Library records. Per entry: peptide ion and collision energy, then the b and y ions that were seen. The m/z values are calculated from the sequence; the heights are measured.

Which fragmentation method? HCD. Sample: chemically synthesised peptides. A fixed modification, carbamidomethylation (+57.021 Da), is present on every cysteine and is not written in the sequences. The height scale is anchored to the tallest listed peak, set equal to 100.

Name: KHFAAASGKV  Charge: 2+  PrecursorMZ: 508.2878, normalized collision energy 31
118.086 6 "y1"
246.181 13 "y2"
266.161 23 "b2"
303.203 12 "y3"
390.235 10 "y4"
413.230 17 "b3"
444.240 100 "y9²⁺"
449.748 29 "b9²⁺"
461.272 7 "y5"
532.309 10 "y6"
555.304 8 "b5"
603.346 27 "y7"
626.341 17 "b6"
713.373 13 "b7"
750.414 64 "y8"
770.394 27 "b8"
887.473 27 "y9"

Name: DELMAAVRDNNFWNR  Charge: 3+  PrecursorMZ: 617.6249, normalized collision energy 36
175.119 31 "y1"
245.077 86 "b2"
289.162 4 "y2"
358.161 19 "b3"
475.241 9 "y3"
561.265 4 "y8²⁺"
610.800 10 "y9²⁺"
622.310 8 "y4"
646.318 28 "y10²⁺"
681.837 100 "y11²⁺"
736.353 3 "y5"
747.357 93 "y12²⁺"
803.899 62 "y13²⁺"
850.395 10 "y6"
965.422 8 "y7"

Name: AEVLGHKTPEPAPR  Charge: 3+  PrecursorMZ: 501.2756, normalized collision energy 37
175.119 6 "y1"
201.087 62 "b2"
220.634 7 "y4²⁺"
272.172 11 "y2"
300.155 12 "b3"
333.682 3 "y6²⁺"
343.209 4 "y3"
368.211 1 "b7²⁺"
440.262 100 "y4"
448.253 2 "y8²⁺"
516.783 6 "y9²⁺"
545.294 6 "y10²⁺"
569.304 5 "y5"
601.836 7 "y11²⁺"
607.320 3 "b6"
651.370 6 "y12²⁺"
666.357 56 "y6"
715.891 1 "y13²⁺"
735.415 4 "b7"
767.405 36 "y7"
836.462 2 "b8"
895.500 25 "y8"
1089.580 4 "y10"

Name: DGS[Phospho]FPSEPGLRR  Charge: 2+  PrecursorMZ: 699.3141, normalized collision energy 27
175.119 22 "y1"
456.257 100 "y8²⁺"
529.791 80 "y9²⁺"
598.378 80 "y5"
613.290 14 "y10²⁺"
814.453 6 "y7"
911.506 12 "y8"

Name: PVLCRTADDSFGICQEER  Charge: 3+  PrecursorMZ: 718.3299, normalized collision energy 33
175.119 25 "y1"
197.128 36 "b2"
304.162 20 "y2"
310.213 5 "b3"
361.150 15 "y5²⁺"
417.692 4 "y6²⁺"
433.204 10 "y3"
457.232 4 "b8²⁺"
470.243 1 "b4"
514.745 20 "b9²⁺"
519.737 6 "y8²⁺"
558.261 15 "b10²⁺"
561.263 25 "y4"
626.344 4 "b5"
660.306 11 "b12²⁺"
721.293 100 "y5"
727.392 1 "b6"
798.429 3 "b7"
834.377 27 "y6"
842.373 4 "y14²⁺"
891.399 97 "y7"
913.456 11 "b8"
922.389 21 "y15²⁺"
978.931 92 "y16²⁺"
1028.483 56 "b9"
1038.467 20 "y8"
1115.515 25 "b10"
1125.499 20 "y9"
1240.526 8 "y10"
1262.583 5 "b11"
1319.605 21 "b12"
1355.553 2 "y11"
1432.689 2 "b13"